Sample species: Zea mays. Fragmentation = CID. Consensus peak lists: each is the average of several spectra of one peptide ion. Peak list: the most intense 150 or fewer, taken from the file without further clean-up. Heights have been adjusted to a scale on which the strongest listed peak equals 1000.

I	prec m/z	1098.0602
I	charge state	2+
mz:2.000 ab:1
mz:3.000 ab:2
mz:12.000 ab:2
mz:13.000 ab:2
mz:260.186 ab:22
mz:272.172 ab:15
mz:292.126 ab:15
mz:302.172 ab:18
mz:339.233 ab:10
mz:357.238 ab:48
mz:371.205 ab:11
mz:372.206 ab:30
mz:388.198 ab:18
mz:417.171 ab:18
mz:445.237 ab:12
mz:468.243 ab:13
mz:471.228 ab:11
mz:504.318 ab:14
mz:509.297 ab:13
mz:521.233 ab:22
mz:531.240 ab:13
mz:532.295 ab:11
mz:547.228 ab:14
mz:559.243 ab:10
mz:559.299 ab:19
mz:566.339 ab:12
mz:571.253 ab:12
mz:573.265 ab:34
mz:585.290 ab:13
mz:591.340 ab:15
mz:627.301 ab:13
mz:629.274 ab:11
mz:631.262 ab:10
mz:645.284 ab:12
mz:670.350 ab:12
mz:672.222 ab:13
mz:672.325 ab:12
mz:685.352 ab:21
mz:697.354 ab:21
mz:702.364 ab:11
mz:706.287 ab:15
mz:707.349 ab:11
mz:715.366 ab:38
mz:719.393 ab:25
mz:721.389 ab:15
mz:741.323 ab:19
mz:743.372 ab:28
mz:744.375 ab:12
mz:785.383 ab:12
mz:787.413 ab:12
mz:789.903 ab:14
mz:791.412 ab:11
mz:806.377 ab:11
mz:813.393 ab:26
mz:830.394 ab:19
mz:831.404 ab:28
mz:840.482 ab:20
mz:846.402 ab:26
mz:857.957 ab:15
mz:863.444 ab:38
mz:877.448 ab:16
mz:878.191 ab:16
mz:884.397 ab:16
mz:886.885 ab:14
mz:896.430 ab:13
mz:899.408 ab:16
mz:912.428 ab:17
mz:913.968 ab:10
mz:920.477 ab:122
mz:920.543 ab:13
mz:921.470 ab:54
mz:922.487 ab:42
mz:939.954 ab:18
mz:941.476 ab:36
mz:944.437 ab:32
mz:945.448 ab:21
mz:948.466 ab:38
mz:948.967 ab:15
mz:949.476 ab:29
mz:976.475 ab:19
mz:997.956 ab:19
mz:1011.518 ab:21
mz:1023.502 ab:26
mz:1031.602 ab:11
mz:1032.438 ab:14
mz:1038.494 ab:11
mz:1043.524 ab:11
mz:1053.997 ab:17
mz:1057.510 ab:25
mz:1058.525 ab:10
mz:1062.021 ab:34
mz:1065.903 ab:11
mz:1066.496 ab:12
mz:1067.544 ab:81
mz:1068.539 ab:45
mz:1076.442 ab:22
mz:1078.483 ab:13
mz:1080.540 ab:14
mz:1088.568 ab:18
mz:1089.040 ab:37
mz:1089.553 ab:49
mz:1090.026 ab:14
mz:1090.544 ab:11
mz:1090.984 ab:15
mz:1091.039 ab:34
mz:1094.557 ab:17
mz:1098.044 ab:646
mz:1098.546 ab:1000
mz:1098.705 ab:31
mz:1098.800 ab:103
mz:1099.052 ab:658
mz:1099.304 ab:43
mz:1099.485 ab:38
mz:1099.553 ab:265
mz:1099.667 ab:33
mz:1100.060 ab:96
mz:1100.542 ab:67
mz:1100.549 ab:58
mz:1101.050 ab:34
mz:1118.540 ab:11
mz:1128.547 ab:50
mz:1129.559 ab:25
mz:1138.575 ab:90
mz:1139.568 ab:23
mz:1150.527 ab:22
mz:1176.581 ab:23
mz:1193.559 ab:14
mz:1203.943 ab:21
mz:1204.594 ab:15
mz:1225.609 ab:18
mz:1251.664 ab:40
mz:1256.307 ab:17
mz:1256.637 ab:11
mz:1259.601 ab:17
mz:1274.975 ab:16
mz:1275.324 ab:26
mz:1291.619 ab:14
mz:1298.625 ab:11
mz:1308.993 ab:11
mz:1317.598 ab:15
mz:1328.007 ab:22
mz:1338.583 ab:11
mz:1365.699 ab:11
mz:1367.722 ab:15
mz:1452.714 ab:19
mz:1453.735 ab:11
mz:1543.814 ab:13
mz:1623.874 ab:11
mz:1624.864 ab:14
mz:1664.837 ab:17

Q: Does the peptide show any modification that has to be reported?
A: None.

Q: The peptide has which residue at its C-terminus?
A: K, that is, lysine.

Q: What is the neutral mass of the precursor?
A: 2194.106 Da = 2 × (m/z − 1.00728).

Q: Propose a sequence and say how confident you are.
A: WLASDGLSNLAFGGSQSFPLK
Estimated probability: 99%

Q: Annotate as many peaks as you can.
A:
1098.546 → precursor++ isotope
1099.052 → precursor++ 2nd isotope
1098.044 → precursor++
1099.553 → precursor++ 3rd isotope
920.477 → y9
1138.575 → y11
1067.544 → y10
1100.549 → a11
921.470 → y9 isotope
1128.547 → b11
1089.553 → precursor-H2O++ isotope
357.238 → y3
1068.539 → y10 isotope
922.487 → y9 2nd isotope
1251.664 → y12
863.444 → y8
948.466 → y19++
715.366 → a7
1089.040 → precursor-H2O++
573.265 → b5
944.437 → b9
949.476 → y19++ 2nd isotope
743.372 → b7
846.402 → y8-NH3
1129.559 → b11 isotope
719.393 → y6
1057.510 → b10
1139.568 → y11 isotope
260.186 → y2
945.448 → b9 isotope
1452.714 → y14
830.394 → b8
939.954 → y19-NH3++
948.967 → y19++ isotope
272.172 → a2
591.340 → y5
504.318 → y4
744.375 → b7 isotope
445.237 → int. SFPL
371.205 → b3
1365.699 → y13
702.364 → y6-NH3
1453.735 → y14 isotope
339.233 → y3-H2O
1058.525 → b10 isotope

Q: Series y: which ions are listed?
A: y2, y3, y4, y5, y6, y8, y9, y10, y11, y12, y13, y14 and y19.

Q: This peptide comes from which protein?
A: Riboflavin biosynthesis protein PYRD, chloroplastic (PYRD, B6TRH4), residues 355 to 375.

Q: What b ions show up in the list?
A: b3, b5, b7, b8, b9, b10 and b11.

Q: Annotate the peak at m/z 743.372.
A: The ion b7 accounts for m/z 743.372: the first 7 residues (WLASDGL), charge 1+.